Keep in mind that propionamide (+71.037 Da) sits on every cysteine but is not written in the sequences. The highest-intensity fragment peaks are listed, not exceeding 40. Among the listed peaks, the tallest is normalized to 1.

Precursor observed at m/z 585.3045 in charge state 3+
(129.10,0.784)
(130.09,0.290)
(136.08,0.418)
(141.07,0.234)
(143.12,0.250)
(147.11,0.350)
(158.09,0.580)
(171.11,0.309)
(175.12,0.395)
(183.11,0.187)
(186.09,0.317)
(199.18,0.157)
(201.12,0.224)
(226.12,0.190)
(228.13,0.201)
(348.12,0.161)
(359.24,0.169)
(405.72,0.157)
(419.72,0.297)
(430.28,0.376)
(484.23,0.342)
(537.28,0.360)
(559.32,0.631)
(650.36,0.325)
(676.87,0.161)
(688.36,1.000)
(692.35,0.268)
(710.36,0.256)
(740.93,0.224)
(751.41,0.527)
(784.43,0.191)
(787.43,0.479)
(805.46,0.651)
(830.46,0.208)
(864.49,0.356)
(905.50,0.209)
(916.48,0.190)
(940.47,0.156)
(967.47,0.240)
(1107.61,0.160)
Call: PGGHFTLQEVEEALAR (90%)
Mods: none; Precursor error: +6.9 ppm; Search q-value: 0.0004; Species: Bos taurus; Measured neutral mass: 1752.892 Da; Cleavage: one end was not made by the enzyme
Fragment matches: 175.12 -> y1 | 359.24 -> y3 | 430.28 -> y4 | 559.32 -> y5 | 688.36 -> y6 | 787.43 -> y7 | 916.48 -> y8 | 710.36 -> b7 | 419.72 -> b8(2+) | 967.47 -> b9 | 484.23 -> b9(2+) | 158.09 -> y1-NH3 | 692.35 -> b7-H2O

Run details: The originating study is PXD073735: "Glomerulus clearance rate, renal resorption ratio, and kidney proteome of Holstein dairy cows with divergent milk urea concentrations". Organism of origin: Bos taurus. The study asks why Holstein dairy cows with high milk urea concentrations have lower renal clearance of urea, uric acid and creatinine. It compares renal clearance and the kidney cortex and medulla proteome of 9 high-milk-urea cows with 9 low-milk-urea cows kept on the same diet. Recorded for this sample: strain: German Holstein; material: kidney cortex and medulla; medium: total mixed ration, 15% crude protein. Proteins were proteolysed with trypsin. The instrument was Q Exactive HF.